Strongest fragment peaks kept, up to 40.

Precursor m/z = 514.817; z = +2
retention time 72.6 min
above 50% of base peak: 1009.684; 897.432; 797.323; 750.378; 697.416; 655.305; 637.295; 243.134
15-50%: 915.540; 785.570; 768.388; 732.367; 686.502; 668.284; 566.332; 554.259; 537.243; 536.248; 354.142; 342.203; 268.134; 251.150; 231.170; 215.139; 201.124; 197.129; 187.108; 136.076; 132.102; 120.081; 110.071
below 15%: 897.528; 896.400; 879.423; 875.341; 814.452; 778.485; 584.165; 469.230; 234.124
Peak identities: y1 = 132.102, y5 = 566.332, y7 = 778.485, y8 = 915.540, b2 = 251.150, b6 = 697.416, b8 = 897.528, y2-H2O = 215.139, imm(H) = 110.071
Best candidate: IHIVPHVTI (0.99)
Formula: C49H81N13O11
Theoretical neutral mass: 1027.6179 Da
Backbone bonds with an ion: 5 of 8
Species: Homo sapiens
Looks chimeric with: SHETVTIEL, 2+, precursor 514.77. Ions: b3 = 354.142, b5 = 554.259, b6 = 655.305, b7 = 768.388, b8 = 897.432

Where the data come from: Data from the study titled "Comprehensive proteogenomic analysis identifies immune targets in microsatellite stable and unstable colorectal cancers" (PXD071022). The sample under study is from Homo sapiens. Experimental condition: material: primary tumor tissue (colon); clinical group: colorectal adenocarcinoma; extract: HLA class I peptides (W6/32 immunoprecipitation). The spectra come from peptides that were not subjected to protease digestion. Acquisition instrument: Orbitrap Ascend.